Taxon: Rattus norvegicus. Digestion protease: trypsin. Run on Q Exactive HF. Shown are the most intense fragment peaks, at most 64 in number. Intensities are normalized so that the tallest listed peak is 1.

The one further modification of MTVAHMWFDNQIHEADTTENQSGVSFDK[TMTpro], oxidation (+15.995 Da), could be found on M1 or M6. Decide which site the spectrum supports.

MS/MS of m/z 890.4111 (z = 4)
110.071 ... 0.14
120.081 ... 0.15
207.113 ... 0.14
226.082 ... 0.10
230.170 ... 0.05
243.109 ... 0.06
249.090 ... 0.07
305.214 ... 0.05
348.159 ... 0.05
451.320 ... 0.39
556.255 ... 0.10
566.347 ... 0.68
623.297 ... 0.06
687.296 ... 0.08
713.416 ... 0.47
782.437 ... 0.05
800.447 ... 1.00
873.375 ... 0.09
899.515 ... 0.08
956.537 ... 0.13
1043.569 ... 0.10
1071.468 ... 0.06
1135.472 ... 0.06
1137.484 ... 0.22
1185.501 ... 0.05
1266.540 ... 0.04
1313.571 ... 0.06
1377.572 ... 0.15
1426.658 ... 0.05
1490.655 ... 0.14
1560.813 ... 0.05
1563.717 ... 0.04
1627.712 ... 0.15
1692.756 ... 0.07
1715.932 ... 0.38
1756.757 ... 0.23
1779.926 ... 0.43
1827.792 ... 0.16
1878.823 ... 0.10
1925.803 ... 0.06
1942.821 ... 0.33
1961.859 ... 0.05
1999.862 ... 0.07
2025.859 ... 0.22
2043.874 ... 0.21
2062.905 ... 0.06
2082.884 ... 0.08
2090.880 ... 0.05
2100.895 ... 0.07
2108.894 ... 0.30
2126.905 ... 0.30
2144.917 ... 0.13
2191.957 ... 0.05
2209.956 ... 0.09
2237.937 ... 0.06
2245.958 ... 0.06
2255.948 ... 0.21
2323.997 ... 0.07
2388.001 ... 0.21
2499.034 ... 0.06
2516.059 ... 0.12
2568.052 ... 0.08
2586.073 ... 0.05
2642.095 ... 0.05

For b2 at 249.090, b3 at 348.159 and b5 at 556.255, M1 gives a match and placement on M6 gives none. The modified site is M1, giving M[Oxidation]TVAHMWFDNQIHEADTTENQSGVSFDK[TMTpro].

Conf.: 98%
Assignments: y1 = 451.320 | y2 = 566.347 | y3 = 713.416 | y4 = 800.447 | y5 = 899.515 | y6 = 956.537 | y7 = 1043.569 | b2 = 249.090 | b3 = 348.159 | b5 = 556.255 | b6 = 687.296 | b7 = 873.375 | b9 = 1135.472 | b11 = 1377.572 | b12 = 1490.655 | b13 = 1627.712 | b14 = 1756.757 | b15 = 1827.792 | b16 = 1942.821 | b17 = 2043.874 | b18 = 2144.917 | b19 2+ = 1137.484 | b20 = 2388.001 | b21 = 2516.059 | y4-H2O = 782.437 | b6-CH4SO = 623.297 | b9-CH4SO = 1071.468 | b11-CH4SO = 1313.571 | b12-CH4SO = 1426.658 | b13-CH4SO = 1563.717 | b14-CH4SO = 1692.756 | b16-CH4SO = 1878.823 | b16-NH3 = 1925.803 | b17-H2O = 2025.859 | b18-H2O = 2126.905 | b19-CH4SO = 2209.956 | b19-H2O = 2255.948 | b20-CH4SO = 2323.997 | b20-H2O 2+ = 1185.501 | b21-NH3 = 2499.034 | b22-NH3 = 2586.073 | b23-H2O = 2642.095 | internal NQ = 243.109 | imm(H) = 110.071 | imm(F) = 120.081 | whole tag = 305.214